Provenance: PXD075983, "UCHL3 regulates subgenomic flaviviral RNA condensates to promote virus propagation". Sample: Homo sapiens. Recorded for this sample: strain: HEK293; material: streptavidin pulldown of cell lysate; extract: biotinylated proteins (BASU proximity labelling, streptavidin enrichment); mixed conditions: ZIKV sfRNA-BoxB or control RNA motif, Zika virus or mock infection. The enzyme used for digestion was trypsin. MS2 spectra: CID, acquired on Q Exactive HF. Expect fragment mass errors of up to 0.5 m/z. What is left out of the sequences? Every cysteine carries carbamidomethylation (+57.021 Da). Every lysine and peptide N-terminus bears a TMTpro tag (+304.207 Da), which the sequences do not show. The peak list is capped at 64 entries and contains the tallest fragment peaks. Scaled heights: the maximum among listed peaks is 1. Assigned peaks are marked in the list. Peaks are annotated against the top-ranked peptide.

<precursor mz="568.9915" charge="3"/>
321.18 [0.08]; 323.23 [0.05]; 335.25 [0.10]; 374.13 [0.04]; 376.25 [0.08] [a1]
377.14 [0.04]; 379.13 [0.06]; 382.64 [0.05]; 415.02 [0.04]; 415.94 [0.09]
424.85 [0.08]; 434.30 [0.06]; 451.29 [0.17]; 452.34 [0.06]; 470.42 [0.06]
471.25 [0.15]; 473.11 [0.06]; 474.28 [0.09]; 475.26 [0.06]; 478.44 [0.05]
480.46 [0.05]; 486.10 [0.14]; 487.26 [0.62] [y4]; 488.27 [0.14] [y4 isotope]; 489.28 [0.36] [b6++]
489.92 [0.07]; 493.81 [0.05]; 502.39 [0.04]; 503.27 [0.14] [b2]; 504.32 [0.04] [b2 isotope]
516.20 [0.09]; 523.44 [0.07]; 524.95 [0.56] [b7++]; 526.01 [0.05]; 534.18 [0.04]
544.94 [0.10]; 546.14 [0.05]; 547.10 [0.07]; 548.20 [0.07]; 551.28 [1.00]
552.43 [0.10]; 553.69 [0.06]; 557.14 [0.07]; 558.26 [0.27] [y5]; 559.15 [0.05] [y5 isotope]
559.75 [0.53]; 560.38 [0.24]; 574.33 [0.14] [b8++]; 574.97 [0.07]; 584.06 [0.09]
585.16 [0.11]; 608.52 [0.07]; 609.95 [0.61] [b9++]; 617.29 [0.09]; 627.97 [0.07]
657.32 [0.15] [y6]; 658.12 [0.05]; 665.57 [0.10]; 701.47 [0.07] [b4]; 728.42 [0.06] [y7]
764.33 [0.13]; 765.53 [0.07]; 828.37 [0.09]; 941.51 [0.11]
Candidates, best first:
* VVPTFEAVAPQSR | very high, 99%
Theoretical neutral mass: 1703.9531 Da; Mass error: -0.3 ppm; Matched intensity: 38%; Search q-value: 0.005; Taxon: Homo sapiens